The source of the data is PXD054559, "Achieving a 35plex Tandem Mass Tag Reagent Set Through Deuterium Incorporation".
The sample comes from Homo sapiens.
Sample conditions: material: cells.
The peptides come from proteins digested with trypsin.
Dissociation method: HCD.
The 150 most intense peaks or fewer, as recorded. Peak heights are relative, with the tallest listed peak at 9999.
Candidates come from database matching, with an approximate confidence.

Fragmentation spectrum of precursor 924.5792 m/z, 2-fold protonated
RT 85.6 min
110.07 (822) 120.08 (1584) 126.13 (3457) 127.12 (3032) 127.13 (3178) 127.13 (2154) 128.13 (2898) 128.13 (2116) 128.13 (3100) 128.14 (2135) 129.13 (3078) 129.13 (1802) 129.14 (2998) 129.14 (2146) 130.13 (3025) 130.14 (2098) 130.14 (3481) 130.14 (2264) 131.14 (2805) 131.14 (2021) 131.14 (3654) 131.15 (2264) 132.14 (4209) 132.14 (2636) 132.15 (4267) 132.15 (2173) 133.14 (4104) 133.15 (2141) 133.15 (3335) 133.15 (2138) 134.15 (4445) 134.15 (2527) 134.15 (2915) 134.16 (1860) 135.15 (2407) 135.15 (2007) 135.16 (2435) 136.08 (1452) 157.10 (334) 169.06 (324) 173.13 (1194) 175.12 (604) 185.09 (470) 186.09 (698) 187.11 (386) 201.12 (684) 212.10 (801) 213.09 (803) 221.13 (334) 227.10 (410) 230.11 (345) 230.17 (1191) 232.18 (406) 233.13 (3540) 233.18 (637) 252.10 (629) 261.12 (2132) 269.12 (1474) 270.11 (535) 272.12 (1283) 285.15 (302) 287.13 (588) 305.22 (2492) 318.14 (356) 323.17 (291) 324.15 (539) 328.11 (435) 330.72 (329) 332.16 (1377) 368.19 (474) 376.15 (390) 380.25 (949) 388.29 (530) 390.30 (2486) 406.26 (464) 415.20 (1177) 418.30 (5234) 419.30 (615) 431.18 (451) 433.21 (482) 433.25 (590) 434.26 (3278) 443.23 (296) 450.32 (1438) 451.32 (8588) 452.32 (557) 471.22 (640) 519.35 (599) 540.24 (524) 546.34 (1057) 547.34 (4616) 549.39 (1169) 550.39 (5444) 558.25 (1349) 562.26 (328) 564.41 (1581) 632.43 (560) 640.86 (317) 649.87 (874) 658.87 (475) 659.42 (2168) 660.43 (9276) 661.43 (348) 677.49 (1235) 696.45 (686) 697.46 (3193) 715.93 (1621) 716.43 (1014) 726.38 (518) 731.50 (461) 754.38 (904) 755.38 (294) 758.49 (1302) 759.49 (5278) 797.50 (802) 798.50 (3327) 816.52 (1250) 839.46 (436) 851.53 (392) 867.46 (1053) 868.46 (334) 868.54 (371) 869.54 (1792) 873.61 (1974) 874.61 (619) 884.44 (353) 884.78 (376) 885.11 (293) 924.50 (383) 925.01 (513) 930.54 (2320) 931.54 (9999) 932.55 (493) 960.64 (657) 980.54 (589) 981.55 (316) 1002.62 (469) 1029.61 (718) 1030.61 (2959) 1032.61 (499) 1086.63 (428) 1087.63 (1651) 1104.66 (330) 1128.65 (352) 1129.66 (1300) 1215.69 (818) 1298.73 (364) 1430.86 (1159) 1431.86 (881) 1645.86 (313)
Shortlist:
  [TMTpro]-LPPEFSPVIIK[TMTpro]: 99%
Modifications: a TMTpro tag on the N-terminus and a TMTpro tag on K11; Chemical formula: C77[13C]14H148N14[15N]4O21; Share of listed intensity explained: 53%; Bond coverage: 6 of 10; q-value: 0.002; Source protein: Constitutive coactivator of PPAR-gamma-like protein 1 (FAM120A, Q9NZB2); Position in protein: 633-643; Protein's organism: Homo sapiens; Order not shown by the fragments: P2-F5, P7-V8
Fragment annotation: 451.32: y1 | 418.30: b1 | 134.15: tag reporter | 132.15: tag reporter | 132.14: tag reporter | 133.14: tag reporter | 131.14: tag reporter | 130.14: tag reporter | 126.13: tag reporter | 133.15: tag reporter | 127.13: tag reporter | 128.13: tag reporter | 129.13: tag reporter | 127.12: tag reporter | 130.13: tag reporter | 129.14: tag reporter | 134.15: tag reporter | 128.13: tag reporter | 131.14: tag reporter | 132.14: tag reporter | 134.15: tag reporter | 305.22: cleaved tag | 390.30: a1 | 135.16: tag reporter | 135.15: tag reporter | 130.14: tag reporter | 131.15: tag reporter | 132.15: tag reporter | 127.13: tag reporter | 129.14: tag reporter | 133.15: tag reporter | 133.15: tag reporter | 128.14: tag reporter | 128.13: tag reporter | 130.14: tag reporter | 131.14: tag reporter | 135.15: tag reporter | 873.61: y5 | 134.16: tag reporter | 129.13: tag reporter | 715.93: y10(2+) | 120.08: Imm-F | 564.41: y2 | 677.49: y3 | 1430.86: y10 | 716.43: y10(2+) iso1 | 1431.86: y10 iso1 | 960.64: y6 | 874.61: y5 iso1 | 419.30: b1 iso1 | 452.32: y1 iso1